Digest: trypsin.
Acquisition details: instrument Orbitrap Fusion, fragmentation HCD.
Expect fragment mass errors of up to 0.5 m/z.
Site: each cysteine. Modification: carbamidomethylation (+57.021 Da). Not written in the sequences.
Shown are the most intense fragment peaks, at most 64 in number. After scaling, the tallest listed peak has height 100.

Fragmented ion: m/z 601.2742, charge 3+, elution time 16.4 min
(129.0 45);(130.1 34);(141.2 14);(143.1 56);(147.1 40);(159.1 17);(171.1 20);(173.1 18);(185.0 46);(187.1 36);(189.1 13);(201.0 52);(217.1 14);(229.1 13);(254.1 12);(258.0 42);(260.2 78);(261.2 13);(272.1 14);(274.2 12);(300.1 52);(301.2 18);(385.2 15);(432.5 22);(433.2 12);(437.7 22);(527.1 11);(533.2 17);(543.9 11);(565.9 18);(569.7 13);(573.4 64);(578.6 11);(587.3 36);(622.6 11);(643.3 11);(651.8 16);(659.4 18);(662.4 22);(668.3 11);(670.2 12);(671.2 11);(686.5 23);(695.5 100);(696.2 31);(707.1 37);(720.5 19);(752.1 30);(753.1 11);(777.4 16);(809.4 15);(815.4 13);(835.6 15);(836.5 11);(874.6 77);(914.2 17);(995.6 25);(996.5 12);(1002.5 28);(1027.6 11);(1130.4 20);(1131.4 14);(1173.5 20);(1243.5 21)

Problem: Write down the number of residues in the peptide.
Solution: The peptide is 17 residues long.

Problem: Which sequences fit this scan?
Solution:
  (ac)-AADISESGGHDCKGDLK (high)

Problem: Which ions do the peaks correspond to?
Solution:
695.5 → y13++
260.2 → y2
300.1 → b3
185.0 → b2
129.0 → y1-H2O
147.1 → y1
587.3 → y11++
752.1 → y14++
1173.5 → y11
651.8 → y12++
809.4 → y15++
385.2 → a4
272.1 → a3
543.9 → y10++

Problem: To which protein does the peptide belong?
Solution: Density-regulated protein (DENR, A0A8D1PND3), residues 2 to 18 (shared; other genes: 1).

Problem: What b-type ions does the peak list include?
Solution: b2 and b3.

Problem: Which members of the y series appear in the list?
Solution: y1, y2, y10, y11, y12, y13, y14 and y15.